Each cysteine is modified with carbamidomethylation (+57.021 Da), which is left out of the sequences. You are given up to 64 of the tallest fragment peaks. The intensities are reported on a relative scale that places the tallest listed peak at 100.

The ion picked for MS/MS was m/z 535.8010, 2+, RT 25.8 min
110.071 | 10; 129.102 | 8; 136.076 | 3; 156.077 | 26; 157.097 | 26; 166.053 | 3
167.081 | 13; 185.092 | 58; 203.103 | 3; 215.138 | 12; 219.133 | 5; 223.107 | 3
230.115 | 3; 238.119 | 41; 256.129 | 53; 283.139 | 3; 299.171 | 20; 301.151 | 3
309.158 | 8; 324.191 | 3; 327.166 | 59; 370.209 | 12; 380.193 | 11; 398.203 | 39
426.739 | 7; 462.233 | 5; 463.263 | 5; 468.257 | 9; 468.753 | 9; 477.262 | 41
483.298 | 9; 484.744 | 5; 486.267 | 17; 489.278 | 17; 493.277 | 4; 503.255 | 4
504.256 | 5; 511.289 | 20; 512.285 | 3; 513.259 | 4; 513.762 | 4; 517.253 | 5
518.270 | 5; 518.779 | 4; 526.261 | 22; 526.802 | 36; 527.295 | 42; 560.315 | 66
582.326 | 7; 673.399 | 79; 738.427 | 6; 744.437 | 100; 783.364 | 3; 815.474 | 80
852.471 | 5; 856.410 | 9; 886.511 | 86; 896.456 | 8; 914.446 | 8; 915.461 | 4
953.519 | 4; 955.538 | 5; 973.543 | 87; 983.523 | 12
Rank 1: PSAAALARNTV (very high, 99%)
Mods: none; Theoretical neutral mass: 1069.5880 Da; Error: -0.5 ppm; Share of listed intensity explained: 80%
Annotation: 219.133 -> y2; 489.278 -> y4; 560.315 -> y5; 673.399 -> y6; 744.437 -> y7; 815.474 -> y8; 886.511 -> y9; 973.543 -> y10; 185.092 -> b2; 256.129 -> b3; 327.166 -> b4; 398.203 -> b5; 511.289 -> b6; 582.326 -> b7; 738.427 -> b8; 852.471 -> b9; 426.739 -> b9++; 953.519 -> b10; 477.262 -> b10++; 955.538 -> y10-H2O; 167.081 -> b2-H2O; 238.119 -> b3-H2O; 309.158 -> b4-H2O; 380.193 -> b5-H2O; 493.277 -> b6-H2O; 468.257 -> b10-H2O++; 468.753 -> b10-NH3++; 157.097 -> a2; 299.171 -> a4; 370.209 -> a5; 526.802 -> p-H2O++; 230.115 -> SAA internal; 301.151 -> SAAA internal

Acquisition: Experimental condition: run type: standard. For these spectra the fragmentation method was HCD. Source: synthetic peptides.